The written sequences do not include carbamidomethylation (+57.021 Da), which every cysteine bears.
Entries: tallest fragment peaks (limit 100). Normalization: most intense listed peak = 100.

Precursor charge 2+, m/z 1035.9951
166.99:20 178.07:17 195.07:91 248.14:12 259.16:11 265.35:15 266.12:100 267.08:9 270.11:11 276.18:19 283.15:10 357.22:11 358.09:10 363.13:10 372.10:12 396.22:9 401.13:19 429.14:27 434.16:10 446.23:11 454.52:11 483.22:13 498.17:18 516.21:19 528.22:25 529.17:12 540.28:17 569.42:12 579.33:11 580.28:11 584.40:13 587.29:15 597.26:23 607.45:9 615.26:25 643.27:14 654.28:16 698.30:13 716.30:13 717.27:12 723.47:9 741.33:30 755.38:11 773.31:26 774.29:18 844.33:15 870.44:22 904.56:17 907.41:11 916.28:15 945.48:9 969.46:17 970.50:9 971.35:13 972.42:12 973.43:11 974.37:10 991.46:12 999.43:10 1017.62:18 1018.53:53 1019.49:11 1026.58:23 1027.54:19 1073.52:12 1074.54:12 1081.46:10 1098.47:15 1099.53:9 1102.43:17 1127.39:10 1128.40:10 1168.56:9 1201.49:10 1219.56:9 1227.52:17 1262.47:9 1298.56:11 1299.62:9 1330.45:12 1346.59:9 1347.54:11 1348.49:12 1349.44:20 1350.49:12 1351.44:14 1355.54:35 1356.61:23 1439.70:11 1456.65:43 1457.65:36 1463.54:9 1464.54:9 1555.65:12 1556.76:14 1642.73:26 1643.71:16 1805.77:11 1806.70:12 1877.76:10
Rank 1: GHAYSVTGAEEVESNGSLQK[+8.0142]
Confidence: 0.99
Modified residues: a heavy SILAC label on K20
Chemical formula: C80[13C]6H135N23[15N]2O34
Theoretical neutral mass: 2069.9745 Da
Intensity explained: 56%
Bonds covered: 17 of 19
Protein match: Calpain-2 catalytic subunit (CAPN2, P17655)
Residues: 261-280
Species: Homo sapiens
Observed mass: 2069.976 Da
Order not shown by the fragments: G1-H2, Q19-K20
Ions assigned:
  283.15 y2
  396.22 y3
  483.22 y4
  540.28 y5
  654.28 y6
  741.33 y7
  870.44 y8
  969.46 y9
  1098.47 y10
  1227.52 y11
  1298.56 y12
  1355.54 y13
  1456.65 y14
  1555.65 y15
  1642.73 y16
  1805.77 y17
  195.07 b2
  266.12 b3
  429.14 b4
  516.21 b5
  615.26 b6
  716.30 b7
  773.31 b8
  844.33 b9
  1102.43 b11
  1201.49 b12
  1330.45 b13
  1081.46 y10-NH3
  248.14 b3-H2O
  498.17 b5-H2O
  597.26 b6-H2O
  698.30 b7-H2O
  755.38 b8-H2O
  166.99 a2
  401.13 a4
  587.29 a6
  970.50 y9 iso1
  1099.53 y10 iso1
  1299.62 y12 iso1
  1356.61 y13 iso1
  1457.65 y14 iso1
  1556.76 y15 iso1
  1643.71 y16 iso1
  1806.70 y17 iso1

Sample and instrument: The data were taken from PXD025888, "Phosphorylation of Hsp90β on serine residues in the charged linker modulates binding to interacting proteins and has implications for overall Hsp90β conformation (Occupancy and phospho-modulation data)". Sample organism: Homo sapiens. Instrument of acquisition: Orbitrap Fusion. Fragment masses are of low resolution, good to about 0.5 m/z.